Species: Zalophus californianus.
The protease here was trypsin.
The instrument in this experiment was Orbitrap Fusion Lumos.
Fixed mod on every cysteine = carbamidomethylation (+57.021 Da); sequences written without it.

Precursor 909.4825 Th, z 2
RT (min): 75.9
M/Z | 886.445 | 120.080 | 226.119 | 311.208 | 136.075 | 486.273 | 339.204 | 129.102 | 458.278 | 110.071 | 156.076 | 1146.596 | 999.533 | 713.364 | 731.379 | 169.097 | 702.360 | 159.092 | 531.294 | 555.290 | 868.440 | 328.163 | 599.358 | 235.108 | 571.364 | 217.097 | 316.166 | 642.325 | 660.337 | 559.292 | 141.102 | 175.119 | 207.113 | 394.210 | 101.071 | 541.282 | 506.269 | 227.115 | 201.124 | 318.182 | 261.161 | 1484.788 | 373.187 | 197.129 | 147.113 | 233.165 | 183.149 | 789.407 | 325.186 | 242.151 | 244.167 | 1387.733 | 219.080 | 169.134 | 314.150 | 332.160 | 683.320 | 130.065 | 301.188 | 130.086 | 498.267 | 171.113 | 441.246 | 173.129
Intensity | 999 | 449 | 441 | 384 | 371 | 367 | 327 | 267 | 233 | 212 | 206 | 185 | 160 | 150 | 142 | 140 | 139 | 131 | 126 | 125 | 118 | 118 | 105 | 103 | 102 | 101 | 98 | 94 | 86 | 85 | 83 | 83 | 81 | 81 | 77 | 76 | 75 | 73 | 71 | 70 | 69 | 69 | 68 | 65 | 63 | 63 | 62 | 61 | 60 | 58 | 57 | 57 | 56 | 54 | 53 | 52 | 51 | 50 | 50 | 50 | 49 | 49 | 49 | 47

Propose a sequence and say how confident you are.
FSVPAGIFIPSFGGLTAH, 0.99

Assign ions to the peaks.
- 110.071: imm H
- 120.080: imm F
- 141.102: PA-CO internal
- 156.076: y1
- 169.097: PA internal
- 169.134: VP-CO internal
- 171.113: GI internal
- 197.129: VP internal
- 207.113: a2
- 217.097: b2-H2O
- 226.119: PAG internal
- 227.115: y2
- 233.165: IF-CO internal
- 235.108: b2
- 242.151: AGI internal
- 261.161: IF internal
- 314.150: PSF-H2O internal
- 316.166: b3-H2O
- 318.182: GIF internal
- 325.186: VPAG internal
- 328.163: y3
- 332.160: PSF internal
- 339.204: PAGI internal
- 441.246: y4
- 486.273: PAGIF internal
- 498.267: y5
- 531.294: a6
- 541.282: b6-H2O
- 555.290: y6
- 559.292: b6
- 599.358: PAGIFI internal
- 702.360: y7
- 868.440: y9-H2O
- 886.445: y9
- 999.533: y10
- 1146.596: y11
- 1387.733: y14
- 1484.788: y15